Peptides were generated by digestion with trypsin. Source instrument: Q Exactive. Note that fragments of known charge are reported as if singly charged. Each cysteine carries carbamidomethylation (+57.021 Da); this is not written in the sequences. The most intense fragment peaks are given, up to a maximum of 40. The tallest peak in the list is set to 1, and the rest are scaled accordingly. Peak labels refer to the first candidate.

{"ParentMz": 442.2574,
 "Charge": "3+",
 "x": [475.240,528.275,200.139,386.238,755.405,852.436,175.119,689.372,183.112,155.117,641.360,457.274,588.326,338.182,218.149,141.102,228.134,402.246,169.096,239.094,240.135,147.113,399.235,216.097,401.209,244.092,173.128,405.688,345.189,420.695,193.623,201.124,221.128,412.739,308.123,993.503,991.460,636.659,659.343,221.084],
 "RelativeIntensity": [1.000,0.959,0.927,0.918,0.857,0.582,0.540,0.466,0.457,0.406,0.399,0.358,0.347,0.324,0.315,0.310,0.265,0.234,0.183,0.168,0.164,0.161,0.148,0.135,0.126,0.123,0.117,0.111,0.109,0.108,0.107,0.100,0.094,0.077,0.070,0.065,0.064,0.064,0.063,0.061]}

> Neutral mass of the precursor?
Result 1323.750 Da; calc: (m/z − 1.00728) × 3.

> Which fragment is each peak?
y1 +K	147.113
y2 +A	218.149
y4 +PA	386.238
y4++	193.623
y5 +A	457.274
b3 +RLE	399.235
b4 +E	528.275
b5 +L	641.360
b6 +N	755.405
y2-H2O	200.139
y2-NH3	201.124
int APA	240.135

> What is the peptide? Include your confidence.
RLEELNIAPAAK (almost certain, 99%)

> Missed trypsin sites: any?
The number of missed sites is 1: after R1.